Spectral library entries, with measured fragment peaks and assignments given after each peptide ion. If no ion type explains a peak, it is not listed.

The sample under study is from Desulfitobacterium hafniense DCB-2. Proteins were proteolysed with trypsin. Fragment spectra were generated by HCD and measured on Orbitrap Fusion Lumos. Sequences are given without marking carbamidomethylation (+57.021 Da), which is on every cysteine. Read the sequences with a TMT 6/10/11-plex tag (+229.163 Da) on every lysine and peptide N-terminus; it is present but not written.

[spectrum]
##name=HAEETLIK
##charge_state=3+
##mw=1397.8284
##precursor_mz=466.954
- '102.056': 10 <immonium E>
- '110.072': 2 <immonium H>
- '173.094': 2 <internal AE-CO>
- '184.120': 7 <b1++>
- '187.146': 9 <internal TL-CO>
- '201.089': 3 <internal AE>
- '213.089': 4 <internal ET-H2O>
- '215.141': 2 <internal TL>
- '219.639': 7 <b2++>
- '230.172': 35 <intact tag>
- '231.100': 2 <internal ET>
- '241.084': 3 <internal EE-H2O>
- '259.095': 2 <internal EE>
- '284.161': 27 <b3++>
- '339.238': 10 <a1+>
- '339.678': 4 <b4-H2O++>
- '348.683': 20 <b4++>
- '359.253': 2 <y1-NH3+>
- '367.233': 61 <b1+>
- '376.280': 100 <y1+>
- '390.202': 22 <b5-H2O++>
- '399.208': 8 <b5++>
- '410.276': 5 <a2+>
- '438.271': 33 <b2+>
- '489.365': 95 <y2+>
- '539.320': 7 <a3+>
- '567.315': 36 <b3+>
- '602.451': 22 <y3+>
- '668.364': 10 <a4+>
- '678.348': 1 <b4-H2O+>
- '696.359': 34 <b4+>
- '703.499': 8 <y4+>
- '769.412': 7 <a5+>
- '779.397': 25 <b5-H2O+>
- '797.407': 20 <b5+>
- '814.532': 1 <y5-H2O+>
- '832.543': 2 <y5+>
- '882.498': 3 <a6+>
- '892.482': 2 <b6-H2O+>
- '910.493': 3 <b6+>
Confidence in the match: 99%

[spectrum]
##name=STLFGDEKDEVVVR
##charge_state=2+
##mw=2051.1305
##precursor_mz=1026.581
- '175.120': 63 <y1+>
- '199.145': 4 <internal VV>
- '230.172': 100 <intact tag>
- '257.163': 5 <y2-NH3+>
- '274.190': 8 <y2+>
- '289.210': 18 <a1+>
- '317.205': 31 <b1+>
- '373.258': 8 <y3+>
- '390.258': 18 <a2+>
- '400.242': 10 <b2-H2O+>
- '418.254': 51 <b2+>
- '459.318': 4 <internal EK-CO>
- '472.328': 23 <y4+>
- '473.296': 5 <internal KD>
- '487.311': 10 <internal EK>
- '503.343': 21 <a3+>
- '513.329': 5 <b3-H2O+>
- '531.338': 31 <b3+>
- '583.360': 9 <y5-H2O+>
- '601.371': 76 <y5+>
- '601.855': 4 <y8++>
- '650.413': 9 <a4+>
- '678.408': 18 <b4+>
- '698.388': 5 <y6-H2O+>
- '716.399': 8 <y6+>
- '726.399': 9 <b9++>
- '726.900': 11 <b9++ isotope>
- '790.920': 11 <b10++>
- '831.947': 5 <b11-NH3++>
- '840.457': 9 <b11++>
- '840.955': 18 <b11++ isotope>
- '850.457': 26 <b6+>
- '979.502': 8 <b7+>
- '1073.661': 13 <y7+>
- '1184.689': 5 <y8-H2O+>
- '1185.688': 7 <y8-H2O+ isotope>
- '1202.702': 29 <y8+>
- '1203.707': 32 <y8+ isotope>
- '1374.753': 9 <y10+>
- '1451.783': 10 <b9+>
- '1452.793': 15 <b9+ isotope>
- '1521.829': 7 <y11+>
- '1634.903': 4 <y12+>
Confidence in the match: 99%

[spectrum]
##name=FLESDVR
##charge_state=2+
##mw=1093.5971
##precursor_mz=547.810
- '102.056': 6 <immonium E>
- '112.088': 3 <immonium R-NH3>
- '120.082': 11 <immonium F>
- '158.094': 8 <y1-NH3+>
- '175.120': 31 <y1+>
- '230.172': 66 <intact tag>
- '257.163': 9 <y2-NH3+>
- '274.189': 100 <y2+>
- '349.246': 7 <a1+>
- '377.242': 15 <b1+>
- '462.332': 3 <a2+>
- '476.250': 4 <y4+>
- '490.326': 11 <b2+>
- '591.375': 3 <a3+>
- '619.370': 8 <b3+>
- '706.402': 6 <b4+>
- '718.379': 4 <y6+>
- '821.430': 43 <b5+>
Confidence in the match: 98%

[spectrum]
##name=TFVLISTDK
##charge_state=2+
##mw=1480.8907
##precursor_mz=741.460
- '120.082': 4 <immonium F>
- '230.172': 100 <intact tag>
- '303.226': 8 <a1+>
- '331.221': 24 <b1+>
- '376.279': 35 <y1+>
- '450.296': 10 <a2+>
- '460.280': 5 <b2-H2O+>
- '478.291': 33 <b2+>
- '549.365': 16 <a3+>
- '577.360': 35 <b3+>
- '592.356': 6 <y3+>
- '662.451': 4 <a4+>
- '679.389': 26 <y4+>
- '690.445': 34 <b4+>
- '732.455': 5 <precursor-H2O++>
- '775.530': 4 <a5+>
- '792.473': 17 <y5+>
- '803.530': 12 <b5+>
- '872.552': 2 <b6-H2O+>
- '890.561': 6 <b6+>
- '905.557': 22 <y6+>
- '973.599': 3 <b7-H2O+>
- '1004.627': 7 <y7+>
- '1106.636': 9 <b8+>
- '1151.699': 9 <y8+>
Confidence in the match: 99%

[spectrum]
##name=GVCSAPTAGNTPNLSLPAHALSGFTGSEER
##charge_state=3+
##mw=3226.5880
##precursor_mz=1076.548
- '110.072': 25 <immonium H>
- '171.115': 4 <internal PT-CO>
- '175.121': 15 <y1+>
- '181.099': 9 <internal PT-H2O>
- '181.110': 6 <internal AH-CO>
- '184.110': 7 <internal PN-CO>
- '199.110': 7 <internal PT>
- '209.105': 18 <internal AH>
- '212.105': 37 <internal PN>
- '216.100': 5 <internal NT>
- '230.172': 6 <intact tag>
- '273.122': 5 <internal GNT>
- '280.143': 4 <internal AHA>
- '287.195': 6 <b1+>
- '304.165': 16 <y2+>
- '306.159': 13 <internal PAH>
- '313.154': 3 <internal NTP>
- '322.191': 3 <internal HAL>
- '325.190': 11 <internal PNL>
- '327.169': 3 <internal PTAG>
- '344.160': 3 <internal TAGN>
- '358.269': 8 <a2+>
- '377.197': 10 <internal PAHA>
- '386.264': 13 <b2+>
- '412.223': 6 <internal PNLS>
- '441.214': 6 <internal PTAGN>
- '490.282': 7 <internal PAHAL>
- '518.302': 5 <a3+>
- '542.263': 5 <internal PTAGNT>
- '546.297': 16 <b3+>
- '577.263': 7 <y5+>
- '577.315': 5 <internal PAHALS>
- '605.335': 11 <a4+>
- '615.317': 6 <b4-H2O+>
- '633.330': 37 <b4+>
- '645.814': 4 <y12++>
- '676.372': 31 <a5+>
- '678.312': 7 <y6+>
- '686.357': 8 <b5-H2O+>
- '704.367': 100 <b5+>
- '729.859': 3 <y14++>
- '801.421': 4 <b6+>
- '825.382': 4 <y7+>
- '874.475': 7 <a7+>
- '882.403': 15 <y8+>
- '884.461': 4 <b7-H2O+>
- '902.470': 25 <b7+>
- '945.512': 7 <a8+>
- '955.496': 5 <b8-H2O+>
- '969.436': 32 <y9+>
- '973.507': 26 <b8+>
- '1030.529': 21 <b9+>
- '1082.521': 34 <y10+>
- '1116.579': 5 <a10+>
- '1135.544': 3 <y11-H2O+>
- '1144.573': 30 <b10+>
- '1153.559': 39 <y11+>
- '1217.626': 11 <a11+>
- '1227.611': 4 <b11-H2O+>
- '1228.611': 5 <b11-H2O+ isotope>
- '1245.621': 25 <b11+>
- '1273.599': 3 <y12-NH3+>
- '1290.618': 13 <y12+>
- '1361.656': 7 <y13+>
- '1362.658': 9 <y13+ isotope>
- '1440.698': 6 <y14-H2O+>
- '1441.695': 9 <y14-NH3+>
- '1456.720': 3 <b13+>
- '1457.720': 3 <b13+ isotope>
- '1458.709': 55 <y14+>
- '1459.712': 63 <y14+ isotope>
- '1571.794': 5 <y15+>
- '1572.797': 7 <y15+ isotope>
- '1658.826': 7 <y16+>
- '1659.830': 9 <y16+ isotope>
Confidence in the match: 99%